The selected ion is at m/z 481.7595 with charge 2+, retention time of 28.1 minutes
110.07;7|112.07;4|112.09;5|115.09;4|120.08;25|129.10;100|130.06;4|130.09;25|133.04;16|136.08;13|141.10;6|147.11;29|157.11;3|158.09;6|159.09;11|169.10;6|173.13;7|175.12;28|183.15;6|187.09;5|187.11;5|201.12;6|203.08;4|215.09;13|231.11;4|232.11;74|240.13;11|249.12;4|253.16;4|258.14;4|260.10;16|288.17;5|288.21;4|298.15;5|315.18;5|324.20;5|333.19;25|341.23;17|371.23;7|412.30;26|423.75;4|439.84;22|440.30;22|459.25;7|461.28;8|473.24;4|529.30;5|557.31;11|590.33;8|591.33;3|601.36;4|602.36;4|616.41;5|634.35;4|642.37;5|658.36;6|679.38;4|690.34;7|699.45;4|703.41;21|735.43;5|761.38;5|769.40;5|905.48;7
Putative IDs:
* C[Carbamidomethyl]VLEKWK, confident
Mods: carbamidomethylation on C1
Formula: C44H71N11O11S
Calculated mass: 961.5055 Da
Bond coverage: 5 of 6
Observed mass: 961.504 Da
Assigned peaks: 129.10 is y1-H2O | 130.09 is y1-NH3 | 133.04 is a1 | 147.11 is y1 | 159.09 is immonium W | 232.11 is a2 | 260.10 is b2 | 315.18 is y2-H2O | 333.19 is y2 | 371.23 is internal-LEK | 461.28 is y3 | 557.31 is internal-LEKW | 590.33 is y4 | 703.41 is y5

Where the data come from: Recorded for this sample: run type: standard. Fragmentation type: HCD. Origin: chemical peptide synthesis.